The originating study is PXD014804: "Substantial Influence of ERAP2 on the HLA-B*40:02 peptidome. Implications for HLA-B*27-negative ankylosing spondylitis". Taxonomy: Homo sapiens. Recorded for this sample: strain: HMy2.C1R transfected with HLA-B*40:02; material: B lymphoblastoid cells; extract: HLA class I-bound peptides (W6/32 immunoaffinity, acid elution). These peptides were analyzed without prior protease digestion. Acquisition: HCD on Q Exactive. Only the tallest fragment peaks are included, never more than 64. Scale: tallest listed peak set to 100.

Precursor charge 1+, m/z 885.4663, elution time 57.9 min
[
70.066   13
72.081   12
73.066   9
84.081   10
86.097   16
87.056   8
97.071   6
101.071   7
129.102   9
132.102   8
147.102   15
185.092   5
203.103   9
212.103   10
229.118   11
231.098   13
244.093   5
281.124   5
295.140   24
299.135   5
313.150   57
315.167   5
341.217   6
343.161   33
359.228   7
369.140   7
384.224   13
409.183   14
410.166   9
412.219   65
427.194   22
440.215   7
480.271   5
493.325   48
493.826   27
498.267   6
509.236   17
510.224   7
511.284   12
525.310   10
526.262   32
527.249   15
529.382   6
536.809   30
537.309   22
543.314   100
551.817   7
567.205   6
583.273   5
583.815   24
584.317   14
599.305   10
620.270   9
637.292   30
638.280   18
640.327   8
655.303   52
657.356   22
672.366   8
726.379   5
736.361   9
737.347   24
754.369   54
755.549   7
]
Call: VENPSQVL
Confidence: 99%
Modified residues: none
Chemical formula: C38H64N10O14
Calculated monoisotopic mass: 884.4603 Da
Precursor mass error: -1.5 ppm
Matched intensity: 63%
Bonds covered: 6 of 7
Species: Homo sapiens
Labelled peaks: y5 at 543.31 | a4 at 412.22 | internal PSQ at 313.15 | b7 at 754.37 | b6 at 655.30 | b3 at 343.16 | b6-H2O at 637.29 | internal PSQ-H2O at 295.14 | b7-NH3 at 737.35 | internal NPSQ at 427.19 | y6 at 657.36 | b6-NH3 at 638.28 | b5-H2O at 509.24 | L/I immonium at 86.10 | b5 at 527.25 | P immonium at 70.07 | V immonium at 72.08 | b2 at 229.12 | internal NP at 212.10 | b7-H2O at 736.36 | y6-NH3 at 640.33 | N immonium at 87.06 | y1 at 132.10 | b5-NH3 at 510.22 | b4 at 440.22 | Q immonium at 101.07 | y3 at 359.23 | y3-H2O at 341.22 | internal NPS at 299.14 | internal NPS-H2O at 281.12 | internal EN at 244.09 | a3 at 315.17 | internal PS at 185.09 | a7 at 726.38